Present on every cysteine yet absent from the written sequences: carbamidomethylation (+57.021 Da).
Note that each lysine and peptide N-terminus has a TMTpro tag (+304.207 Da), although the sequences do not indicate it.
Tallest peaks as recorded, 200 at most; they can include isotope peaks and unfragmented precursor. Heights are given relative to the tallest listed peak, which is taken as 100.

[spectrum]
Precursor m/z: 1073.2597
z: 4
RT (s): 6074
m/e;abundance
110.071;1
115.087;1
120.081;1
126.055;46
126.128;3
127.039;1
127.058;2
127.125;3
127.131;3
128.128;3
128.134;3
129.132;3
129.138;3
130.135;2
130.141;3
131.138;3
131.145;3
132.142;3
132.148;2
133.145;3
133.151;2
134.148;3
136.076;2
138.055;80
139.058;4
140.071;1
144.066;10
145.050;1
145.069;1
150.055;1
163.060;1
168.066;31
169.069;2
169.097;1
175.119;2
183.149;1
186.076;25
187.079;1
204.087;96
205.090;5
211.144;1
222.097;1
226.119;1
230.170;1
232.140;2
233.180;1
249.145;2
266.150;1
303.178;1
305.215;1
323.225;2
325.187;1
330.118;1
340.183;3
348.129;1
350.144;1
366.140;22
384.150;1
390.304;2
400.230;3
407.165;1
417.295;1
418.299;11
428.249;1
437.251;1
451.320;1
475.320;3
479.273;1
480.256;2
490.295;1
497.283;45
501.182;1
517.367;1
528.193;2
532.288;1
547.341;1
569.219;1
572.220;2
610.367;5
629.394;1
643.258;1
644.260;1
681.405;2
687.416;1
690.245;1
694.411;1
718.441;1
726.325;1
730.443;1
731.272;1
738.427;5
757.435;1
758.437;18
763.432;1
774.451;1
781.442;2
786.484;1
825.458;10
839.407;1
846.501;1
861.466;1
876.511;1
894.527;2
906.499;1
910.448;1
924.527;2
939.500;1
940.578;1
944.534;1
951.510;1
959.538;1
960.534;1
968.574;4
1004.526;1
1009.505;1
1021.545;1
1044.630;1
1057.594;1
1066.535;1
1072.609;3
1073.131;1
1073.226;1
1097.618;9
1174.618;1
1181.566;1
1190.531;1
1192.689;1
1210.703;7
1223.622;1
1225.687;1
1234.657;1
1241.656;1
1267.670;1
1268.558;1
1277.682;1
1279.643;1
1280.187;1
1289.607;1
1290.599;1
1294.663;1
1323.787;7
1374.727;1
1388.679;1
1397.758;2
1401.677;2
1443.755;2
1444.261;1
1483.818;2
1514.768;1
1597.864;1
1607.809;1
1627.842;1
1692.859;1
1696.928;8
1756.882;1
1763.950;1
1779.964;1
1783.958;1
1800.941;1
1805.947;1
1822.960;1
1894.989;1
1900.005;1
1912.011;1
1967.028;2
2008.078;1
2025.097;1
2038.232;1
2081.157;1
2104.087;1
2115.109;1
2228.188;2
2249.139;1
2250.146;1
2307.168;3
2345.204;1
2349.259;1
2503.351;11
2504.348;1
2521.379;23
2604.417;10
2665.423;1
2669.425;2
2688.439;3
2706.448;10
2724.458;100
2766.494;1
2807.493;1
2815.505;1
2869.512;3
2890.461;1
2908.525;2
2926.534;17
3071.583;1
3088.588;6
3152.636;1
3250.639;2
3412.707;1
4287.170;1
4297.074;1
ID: IGPGEPLELLCNVSGALPPAGR carrying about 1769 Da of N-glycan of unsettled composition, probability 0.90
Measured neutral mass: 4289.010 Da
Peak annotations:
175.119: y1
232.140: y2
400.230: y4
497.283: y5
249.145: y5(2+)
610.367: y6
681.405: y7
738.427: y8
825.458: y9
924.527: y10
2104.087: y21
418.299: b1
475.320: b2
629.394: b4
758.437: b5
968.574: b7
1097.618: b8
1210.703: b9
1323.787: b10
1483.818: b11
1696.928: b13
480.256: y5-17
1894.989: b16-17
390.304: a1
730.443: a5
940.578: a7
138.055: HexNAc fragment
144.066: HexNAc fragment
168.066: HexNAc-2H2O
186.076: HexNAc-H2O
204.087: HexNAc
366.140: HexHexNAc
528.193: Hex2HexNAc
2521.379: Y0
2724.458: Y1
169.097: int(PA)
183.149: int(PL-28)
211.144: int(PL)
226.119: int(PAG)
266.150: int(PPA)
305.215: tag ion
126.128: reporter
127.125: reporter
127.131: reporter
128.128: reporter
128.134: reporter
129.132: reporter
129.138: reporter
130.135: reporter
130.141: reporter
131.138: reporter
131.145: reporter
132.142: reporter
132.148: reporter
133.145: reporter
133.151: reporter
134.148: reporter
139.058: HexNAc fragment 13C
145.069: HexNAc fragment 13C
169.069: HexNAc-2H2O 13C
187.079: HexNAc-H2O 13C
205.090: HexNAc 13C

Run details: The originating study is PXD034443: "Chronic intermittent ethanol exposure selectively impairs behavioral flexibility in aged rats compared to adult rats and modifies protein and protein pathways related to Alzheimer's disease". Biological source: Rattus norvegicus. Sample conditions: material: hippocampus; time: young adult (8 weeks old at start); tmt mix: ethanol gavage and water gavage rats; fraction: 7. The proteins underwent trypsin digestion. MS used: Q Exactive HF.